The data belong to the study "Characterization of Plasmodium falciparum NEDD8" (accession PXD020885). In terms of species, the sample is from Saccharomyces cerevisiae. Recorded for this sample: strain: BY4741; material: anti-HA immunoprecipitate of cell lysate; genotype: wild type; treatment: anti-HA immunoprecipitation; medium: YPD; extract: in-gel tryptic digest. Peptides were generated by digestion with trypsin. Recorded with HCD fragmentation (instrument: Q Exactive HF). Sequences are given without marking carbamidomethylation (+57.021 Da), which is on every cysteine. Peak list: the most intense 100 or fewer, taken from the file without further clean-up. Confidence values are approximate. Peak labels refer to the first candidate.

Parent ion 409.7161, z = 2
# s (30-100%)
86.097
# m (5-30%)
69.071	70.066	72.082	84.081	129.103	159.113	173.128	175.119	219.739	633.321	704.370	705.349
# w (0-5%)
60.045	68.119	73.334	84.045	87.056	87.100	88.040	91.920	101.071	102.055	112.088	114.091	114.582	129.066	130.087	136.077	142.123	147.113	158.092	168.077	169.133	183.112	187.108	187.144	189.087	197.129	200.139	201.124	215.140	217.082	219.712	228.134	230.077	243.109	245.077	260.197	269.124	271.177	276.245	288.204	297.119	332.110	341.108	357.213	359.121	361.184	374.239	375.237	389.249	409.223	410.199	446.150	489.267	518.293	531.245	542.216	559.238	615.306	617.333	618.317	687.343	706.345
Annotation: 147.113 -> y1 | 260.197 -> y2 | 374.239 -> y3 | 489.267 -> y4 | 618.317 -> y5 | 705.349 -> y6 | 201.124 -> b2 | 559.238 -> b5 | 129.103 -> y1-H2O | 130.087 -> y1-NH3 | 357.213 -> y3-NH3 | 183.112 -> b2-H2O | 542.216 -> b5-NH3 | 173.128 -> a2 | 531.245 -> a5 | 189.087 -> int(SE-CO) | 200.139 -> int(NL-CO) | 217.082 -> int(SE) | 228.134 -> int(NL) | 230.077 -> int(DN) | 245.077 -> int(ED) | 332.110 -> int(SED) | 341.108 -> int(EDN-H2O) | 359.121 -> int(EDN) | 446.150 -> int(SEDN) | 60.045 -> immonium S | 84.045 -> immonium E-H2O | 84.081 -> immonium K-NH3 | 86.097 -> immonium L/I | 87.056 -> immonium N | 88.040 -> immonium D | 102.055 -> immonium E | 87.100 -> immonium L/I isotope
Proposed sequence: ISEDNLK - confident, 99%
Modifications: none
Explained intensity: 55%
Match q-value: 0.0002
Stretches of unproven order: none